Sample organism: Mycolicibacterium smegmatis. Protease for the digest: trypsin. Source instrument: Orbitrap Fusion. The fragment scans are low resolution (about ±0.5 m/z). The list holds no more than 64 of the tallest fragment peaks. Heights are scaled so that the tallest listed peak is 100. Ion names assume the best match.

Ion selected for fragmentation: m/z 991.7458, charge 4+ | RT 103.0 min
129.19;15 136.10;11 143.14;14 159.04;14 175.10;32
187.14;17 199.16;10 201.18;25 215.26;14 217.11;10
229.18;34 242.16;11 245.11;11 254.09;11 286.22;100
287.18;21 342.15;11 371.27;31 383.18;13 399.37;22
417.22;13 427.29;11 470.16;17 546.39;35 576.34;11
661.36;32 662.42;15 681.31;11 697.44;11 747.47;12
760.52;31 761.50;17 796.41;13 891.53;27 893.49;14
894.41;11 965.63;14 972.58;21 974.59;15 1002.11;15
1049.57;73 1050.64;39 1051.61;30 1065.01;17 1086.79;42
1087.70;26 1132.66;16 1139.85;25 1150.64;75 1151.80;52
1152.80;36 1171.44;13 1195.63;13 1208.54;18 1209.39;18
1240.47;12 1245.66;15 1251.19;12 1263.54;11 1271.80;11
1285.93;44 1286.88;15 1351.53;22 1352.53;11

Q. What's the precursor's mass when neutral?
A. The value is 3962.954 Da, the product of (m/z − 1.00728) and 4.

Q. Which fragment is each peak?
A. 175.10 = y1 +R | 417.22 = y3 +LE | 546.39 = y4 +E | 661.36 = y5 +D | 760.52 = y6 +V | 891.53 = y7 +M | 1049.57 = y9 +GT | 1150.64 = y10 +T | 1271.80 = y25^2+ | 229.18 = b2 +DL | 286.22 = b3 +G | 399.37 = b4 +I | 747.47 = b15^2+ | 1002.11 = b20^2+ | 1171.44 = b24^2+ | 1285.93 = b27^2+ +TGA | 1351.53 = b28^2+ +M | 974.59 = y8-H2O | 1132.66 = y10-H2O | 1245.66 = y11-H2O | 201.18 = a2 | 972.58 = y19-H2O^2+ or b30^3+ | 662.42 = y5 iso1 | 761.50 = y6 iso1 | 1151.80 = y10 iso1

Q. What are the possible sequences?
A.
1) DLGIPDEKLNVNGGAIAMGHPLGATGAMITGTMVDELER | almost certain